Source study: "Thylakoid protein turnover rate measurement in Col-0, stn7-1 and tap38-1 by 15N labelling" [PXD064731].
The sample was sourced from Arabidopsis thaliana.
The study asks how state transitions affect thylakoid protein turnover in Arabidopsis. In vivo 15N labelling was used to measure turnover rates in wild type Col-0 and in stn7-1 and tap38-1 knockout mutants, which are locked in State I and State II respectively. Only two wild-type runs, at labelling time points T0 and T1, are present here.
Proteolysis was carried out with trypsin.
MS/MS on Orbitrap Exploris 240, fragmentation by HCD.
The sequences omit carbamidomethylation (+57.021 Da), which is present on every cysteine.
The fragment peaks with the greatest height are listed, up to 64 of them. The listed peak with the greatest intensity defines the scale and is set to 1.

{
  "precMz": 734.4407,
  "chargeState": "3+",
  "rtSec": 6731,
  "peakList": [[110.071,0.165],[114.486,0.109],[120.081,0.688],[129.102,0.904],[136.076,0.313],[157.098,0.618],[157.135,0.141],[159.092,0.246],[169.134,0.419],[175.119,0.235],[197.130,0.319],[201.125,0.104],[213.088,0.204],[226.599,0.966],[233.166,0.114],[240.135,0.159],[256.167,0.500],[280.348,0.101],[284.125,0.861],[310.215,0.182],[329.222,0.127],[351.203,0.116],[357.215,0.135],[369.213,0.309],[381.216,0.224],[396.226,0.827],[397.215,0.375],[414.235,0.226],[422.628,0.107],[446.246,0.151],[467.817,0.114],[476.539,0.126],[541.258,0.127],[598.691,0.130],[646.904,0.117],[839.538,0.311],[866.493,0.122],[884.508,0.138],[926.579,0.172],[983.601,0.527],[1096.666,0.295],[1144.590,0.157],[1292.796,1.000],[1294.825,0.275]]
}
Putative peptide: (+43.01)-IVTGVPDAIPVIGSPLVELLR, 90%
Mods: carbamylation on the N-terminus; Chemical formula: C101H173N25O29; Error: +7.8 ppm; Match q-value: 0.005; Species: Arabidopsis thaliana
Ions assigned: y1+ +R 175.119, y7+ 839.538, y8+ +S 926.579, y9+ +G 983.601, y10+ +I 1096.666, y12+ +PV 1292.796, y12++ 646.904, b1+ +(+43.01)-I 157.098, b2+ +V 256.167, b3+ +T 357.215, b4+ +G 414.235, b4-H2O+ 396.226, a1+ 129.102, a3+ 329.222, internal VP-CO 169.134, internal VP 197.130, internal VT 201.125, internal PD 213.088, internal PDA 284.125, internal IPV 310.215